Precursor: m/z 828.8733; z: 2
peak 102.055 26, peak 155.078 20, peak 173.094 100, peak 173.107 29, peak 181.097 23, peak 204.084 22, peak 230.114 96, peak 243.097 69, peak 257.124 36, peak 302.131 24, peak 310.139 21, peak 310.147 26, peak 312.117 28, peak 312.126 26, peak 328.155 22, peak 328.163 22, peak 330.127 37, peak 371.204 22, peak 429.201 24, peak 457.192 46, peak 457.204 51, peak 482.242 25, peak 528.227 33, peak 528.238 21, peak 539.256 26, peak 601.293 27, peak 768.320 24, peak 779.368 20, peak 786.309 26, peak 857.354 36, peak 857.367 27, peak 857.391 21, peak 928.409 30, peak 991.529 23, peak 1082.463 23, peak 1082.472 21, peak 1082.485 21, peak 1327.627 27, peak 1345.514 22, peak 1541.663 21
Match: [+42.0106]-AESPTEEAATAGAGAAGPG
ID confidence: 0.90
Calculated monoisotopic mass: 1655.7275 Da
Precursor mass error: +2.8 ppm
Matched intensity: 51%
Bonds covered: 8 of 18
Protein: Ubiquitin-conjugating enzyme E2 Z (UBE2Z, Q9H832)
Protein's organism: Homo sapiens
Observed mass: 1655.732 Da
Order taken from the database: A1-E2, P4-T5, A9-A13, G14-A16, P18-G19
Ions assigned:
* 173.094 = y2+
* 230.114 = y3+
* 243.097 = b2+
* 457.192 = int PTEE
* 330.127 = b3+
* 857.354 = b8+
* 257.124 = int AGAG
* 528.227 = b5+
* 312.117 = b3-H2O+
* 1327.627 = y16+
* 786.309 = b7+
* 102.055 = imm. E
* 429.201 = y6+
* 302.131 = a3+
* 1082.463 = b11-H2O+

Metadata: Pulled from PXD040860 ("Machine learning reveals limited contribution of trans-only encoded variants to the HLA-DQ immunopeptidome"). Taxon: Homo sapiens. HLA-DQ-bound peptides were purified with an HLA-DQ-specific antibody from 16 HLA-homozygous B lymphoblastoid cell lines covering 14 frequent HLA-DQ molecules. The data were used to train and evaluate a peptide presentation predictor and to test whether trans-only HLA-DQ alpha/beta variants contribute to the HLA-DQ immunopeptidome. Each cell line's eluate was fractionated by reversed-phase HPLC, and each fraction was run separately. Sample conditions: run type: fraction series; strain: IHW09090; material: HLA-homozygous B lymphoblastoid cells; medium: RPMI with 15% fetal bovine serum and sodium pyruvate; extract: HLA-DQ-bound peptides (SPVL3 antibody affinity eluate); fraction: RP-HPLC fraction 18. Sample preparation did not include digestion with a protease. MS used: TripleTOF 5600.